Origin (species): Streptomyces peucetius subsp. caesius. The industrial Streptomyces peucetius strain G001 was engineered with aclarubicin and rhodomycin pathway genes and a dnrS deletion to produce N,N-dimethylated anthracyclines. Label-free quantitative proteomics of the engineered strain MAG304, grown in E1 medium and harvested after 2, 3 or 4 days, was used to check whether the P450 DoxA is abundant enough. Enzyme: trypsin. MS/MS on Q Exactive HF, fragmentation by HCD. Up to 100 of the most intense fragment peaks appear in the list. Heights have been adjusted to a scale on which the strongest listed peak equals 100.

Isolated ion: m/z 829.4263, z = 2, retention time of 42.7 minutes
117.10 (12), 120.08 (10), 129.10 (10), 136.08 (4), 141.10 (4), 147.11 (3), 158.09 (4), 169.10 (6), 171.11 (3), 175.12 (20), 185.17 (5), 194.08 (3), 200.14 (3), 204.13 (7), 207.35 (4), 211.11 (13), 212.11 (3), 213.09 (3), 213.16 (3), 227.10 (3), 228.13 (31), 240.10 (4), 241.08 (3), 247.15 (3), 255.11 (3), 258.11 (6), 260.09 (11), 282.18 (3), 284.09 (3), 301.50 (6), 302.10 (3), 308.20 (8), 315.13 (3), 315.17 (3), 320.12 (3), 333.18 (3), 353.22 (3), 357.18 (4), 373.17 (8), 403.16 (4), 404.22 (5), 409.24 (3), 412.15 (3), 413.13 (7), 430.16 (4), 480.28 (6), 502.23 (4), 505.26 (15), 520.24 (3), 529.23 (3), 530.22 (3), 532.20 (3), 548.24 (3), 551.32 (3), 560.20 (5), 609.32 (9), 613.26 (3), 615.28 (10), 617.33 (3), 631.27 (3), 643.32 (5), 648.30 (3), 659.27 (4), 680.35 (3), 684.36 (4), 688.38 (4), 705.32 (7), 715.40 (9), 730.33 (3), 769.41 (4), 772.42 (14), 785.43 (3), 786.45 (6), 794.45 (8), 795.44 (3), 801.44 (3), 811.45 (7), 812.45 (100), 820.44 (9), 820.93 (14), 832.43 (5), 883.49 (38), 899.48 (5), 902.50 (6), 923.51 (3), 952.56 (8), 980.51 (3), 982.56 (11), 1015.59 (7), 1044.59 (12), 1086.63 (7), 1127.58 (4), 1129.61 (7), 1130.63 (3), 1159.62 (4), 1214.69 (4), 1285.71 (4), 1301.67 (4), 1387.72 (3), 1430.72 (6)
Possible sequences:
#1 VQEGDFVAPPITAEGK	0.99
Modified residues: none | Error: +1.3 ppm | Share of listed intensity explained: 52% | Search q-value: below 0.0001 | Precursor neutral mass: 1656.838 Da | Order not shown by the fragments: V1-Q2, G4-D5, P10-I11
Peak assignments: 120.08 is immonium F, 129.10 is y(1)-H2O+, 141.10 is AP-CO internal, 147.11 is y(1)+, 169.10 is AP internal, 171.11 is VA internal, 200.14 is a(2)+, 204.13 is y(2)+, 211.11 is b(2)-NH3+, 228.13 is b(2)+, 240.10 is QE-H2O internal, 247.15 is FV internal, 258.11 is QE internal, 284.09 is EGD-H2O internal, 302.10 is EGD internal, 308.20 is PPI internal, 315.13 is QEG internal, 315.17 is y(3)-H2O+, 320.12 is GDF internal, 333.18 is y(3)+, 357.18 is b(3)+, 404.22 is y(4)+, 409.24 is PPIT internal, 430.16 is QEGD internal, 480.28 is PPITA internal, 505.26 is y(5)+, 529.23 is b(5)+, 609.32 is PPITAE internal, 659.27 is b(6)-NH3+, 715.40 is y(7)+, 794.45 is y(8)-H2O+, 812.45 is y(8)+, 883.49 is y(9)+, 982.56 is y(10)+, 1301.67 is y(13)+, 1430.72 is y(14)+